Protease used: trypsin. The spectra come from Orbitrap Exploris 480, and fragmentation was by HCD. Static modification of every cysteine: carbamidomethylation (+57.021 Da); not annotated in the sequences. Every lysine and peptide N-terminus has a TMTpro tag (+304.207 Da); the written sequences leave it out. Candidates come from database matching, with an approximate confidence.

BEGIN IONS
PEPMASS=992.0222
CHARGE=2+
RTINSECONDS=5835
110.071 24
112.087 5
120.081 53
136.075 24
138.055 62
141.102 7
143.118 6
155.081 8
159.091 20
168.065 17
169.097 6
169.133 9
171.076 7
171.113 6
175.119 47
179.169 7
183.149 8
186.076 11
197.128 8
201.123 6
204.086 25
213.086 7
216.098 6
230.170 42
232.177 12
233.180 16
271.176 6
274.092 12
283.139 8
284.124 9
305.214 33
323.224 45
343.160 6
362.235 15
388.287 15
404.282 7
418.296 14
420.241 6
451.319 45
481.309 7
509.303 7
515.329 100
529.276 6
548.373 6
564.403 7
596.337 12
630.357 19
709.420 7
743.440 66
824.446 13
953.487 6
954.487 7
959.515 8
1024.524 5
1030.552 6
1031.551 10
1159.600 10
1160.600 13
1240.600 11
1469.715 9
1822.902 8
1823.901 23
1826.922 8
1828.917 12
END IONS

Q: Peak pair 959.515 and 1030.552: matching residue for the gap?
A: The distance between the peaks is 71.037, which fits the residue mass of alanine (A), 71.037.

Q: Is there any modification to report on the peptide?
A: Yes, record deamidation on N9 and deamidation on N11.

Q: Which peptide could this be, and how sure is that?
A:
  GFSLDEATN[Deamidated]LN[Deamidated]GGLLR [99%]

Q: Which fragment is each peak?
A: 515.329: y5; 743.440: y7; 120.081: imm(F); 175.119: y1; 305.214: tag ion; 630.357: y6; 362.235: b1; 824.446: b5; 1160.600: y11 M+1; 596.337: b3; 1240.600: b9; 1159.600: y11; 959.515: y9; 709.420: b4; 509.303: b2; 481.309: a2; 1030.552: y10; 271.176: y2-NH3; 343.160: internal LN[Deamidated]GG; 953.487: b6; 1024.524: b7; 112.087: imm(R-NH3)

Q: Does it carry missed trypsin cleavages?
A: There are none.

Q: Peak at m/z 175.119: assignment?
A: You are looking at y1 at m/z 175.119, which corresponds to the last residue (R), charge 1+.

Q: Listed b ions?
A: b1, b2, b3, b4, b5, b6, b7 and b9.